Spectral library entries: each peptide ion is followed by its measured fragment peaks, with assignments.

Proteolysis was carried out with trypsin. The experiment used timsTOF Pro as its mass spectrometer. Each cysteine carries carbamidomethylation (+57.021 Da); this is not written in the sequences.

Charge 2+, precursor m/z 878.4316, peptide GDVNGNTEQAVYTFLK
344.115 11
347.170 9
368.156 11 b4-H2O
488.188 10
508.312 37 y4
594.787 12
630.274 15
632.349 31
640.258 23 b7-H2O
640.789 12
654.198 11
671.373 64 y5
687.303 20
697.330 16
704.323 10
705.348 10
734.363 14 y13-NH3++
742.867 13 y13++
763.860 9
769.304 13 b8-H2O
770.443 47 y6
841.479 30 y7
856.421 10
861.398 16
870.881 9
941.395 13
969.536 46 y8
1020.471 32
1098.582 12 y9
1099.582 13 y9 M+1
1119.549 49
1199.634 16 y10
1201.627 9
1314.681 11
1377.609 14
1591.756 31
1623.721 9
1737.823 26
1756.776 17
1756.863 100
Match confidence: very strong, 99%

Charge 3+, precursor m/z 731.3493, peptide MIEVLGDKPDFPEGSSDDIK
217.136 7 a2
245.128 8 b2
331.142 5
374.174 16 b3
462.143 6
577.282 17 y5
640.302 5
642.342 10
653.790 8 y12++
660.297 17
664.312 5 y6
713.315 7
717.836 10 y13++
720.029 6
721.334 15 y7
722.329 11
745.386 5
772.316 6
774.386 10
824.417 8
850.379 6 y8
854.422 5
856.419 8
884.378 5
907.163 6
909.934 9 y17++
929.357 6
929.417 6 y9-H2O
947.432 59 y9
1031.006 9 y19++
1047.379 6
1094.496 7 y10
1306.582 26 y12
1434.668 22 y13
1606.720 65 y15
1701.776 15 y16-H2O
1719.797 86 y16
1819.870 44
1930.915 18 y18-NH3
1947.916 100 y18
Match confidence: very strong, 99%

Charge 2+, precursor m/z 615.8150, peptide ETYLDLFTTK
247.104 7
342.202 12 internal LDL
365.190 7
372.186 7
376.153 13 b3-H2O
376.184 12 internal DLF
392.178 10 internal YLD
393.206 7
403.190 7
410.093 7
448.082 6
449.219 6
459.216 13
478.259 7 y4-H2O
480.266 7
483.296 8
489.240 12
491.266 7
496.274 54 y4
530.809 6
539.754 6
542.293 7
548.186 7
548.759 8
561.692 7
575.732 9
585.806 9
607.803 7
609.356 39 y5
632.233 7
643.374 8
706.374 30 y6-H2O
724.384 100 y6
729.325 6
755.340 17
784.756 7
837.469 64 y7
949.515 16
1000.524 43 y8
1000.555 14
Match confidence: very strong, 99%